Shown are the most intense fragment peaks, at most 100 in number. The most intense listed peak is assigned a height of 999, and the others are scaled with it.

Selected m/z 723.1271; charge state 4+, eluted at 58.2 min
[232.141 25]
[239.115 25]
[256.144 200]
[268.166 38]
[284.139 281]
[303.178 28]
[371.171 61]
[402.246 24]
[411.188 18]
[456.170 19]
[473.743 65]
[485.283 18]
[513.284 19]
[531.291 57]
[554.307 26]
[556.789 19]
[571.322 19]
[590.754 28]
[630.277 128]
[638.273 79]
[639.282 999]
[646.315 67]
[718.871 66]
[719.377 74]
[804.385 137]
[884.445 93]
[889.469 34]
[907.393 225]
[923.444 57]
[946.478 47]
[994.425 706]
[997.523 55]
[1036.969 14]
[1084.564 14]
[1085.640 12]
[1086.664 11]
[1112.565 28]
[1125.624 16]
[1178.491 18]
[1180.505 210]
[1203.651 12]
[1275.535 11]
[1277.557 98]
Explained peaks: 239.12 is b2, 554.31 is y4, 556.79 is b9++, 718.87 is precursor-NH3++++, 884.45 is y7, 889.47 is y15++, 997.52 is y8, 1112.57 is b9, 1125.62 is y9
Assignment: HTQIRPTMFPPTDLEKLQAMHLER 90%
Mods: none | Chemical formula: C127H205N37O36S2 | Theoretical neutral mass: 2888.4789 Da | Precursor mass error: +0.1 ppm | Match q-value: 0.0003 | Order taken from the database: H1-T2, Q3-F9, P10-E15, Q18-M20, H21-R24

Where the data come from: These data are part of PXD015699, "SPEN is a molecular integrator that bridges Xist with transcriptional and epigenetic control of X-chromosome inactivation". The sample derives from Mus musculus. Sample conditions: material: nuclear extract; extract: GFP-trap immunoprecipitate. Proteins were subjected to digestion with trypsin. Fragmentation by HCD; spectra measured on Q Exactive HF-X.